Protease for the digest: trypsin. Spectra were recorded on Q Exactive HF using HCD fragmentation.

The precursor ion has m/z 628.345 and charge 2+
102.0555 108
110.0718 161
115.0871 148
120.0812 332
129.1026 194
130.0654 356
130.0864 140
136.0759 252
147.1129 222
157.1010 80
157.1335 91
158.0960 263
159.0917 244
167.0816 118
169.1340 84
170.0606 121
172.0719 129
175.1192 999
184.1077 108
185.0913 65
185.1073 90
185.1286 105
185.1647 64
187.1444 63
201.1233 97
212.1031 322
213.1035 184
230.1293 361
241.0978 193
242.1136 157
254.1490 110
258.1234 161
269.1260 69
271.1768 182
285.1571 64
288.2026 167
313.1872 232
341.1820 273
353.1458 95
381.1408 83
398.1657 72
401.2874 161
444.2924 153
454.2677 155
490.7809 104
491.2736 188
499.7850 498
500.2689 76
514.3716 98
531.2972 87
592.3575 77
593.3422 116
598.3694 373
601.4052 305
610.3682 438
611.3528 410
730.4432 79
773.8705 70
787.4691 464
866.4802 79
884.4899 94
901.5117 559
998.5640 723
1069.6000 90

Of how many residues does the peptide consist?
It has 11 residues.

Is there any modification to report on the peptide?
None to report.

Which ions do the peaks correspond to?
  175.12 y1
  998.56 y9
  901.51 y8
  499.79 y9^2+
  787.47 y7
  230.13 a2
  212.10 internal PN
  601.41 y5
  159.09 imm. W
  491.27 y9-NH3^2+
  271.18 y2-NH3
  288.20 y2
  258.12 b2
  401.29 y3
  172.07 internal NG
  184.11 internal PN-CO
  102.06 imm. E
  490.78 y9-H2O^2+
  514.37 y4
  201.12 internal SI
  884.49 y8-NH3
  1069.60 y10
  730.44 y6
  398.17 internal PNGE
  269.13 internal PNG

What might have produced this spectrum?
  WAPNGESILLR (confidence 0.99)

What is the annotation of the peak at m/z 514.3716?
m/z: 514.3716 | Ion: y4 | Description: the last 4 residues (ILLR), charge 1+

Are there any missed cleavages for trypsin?
No missed cleavages.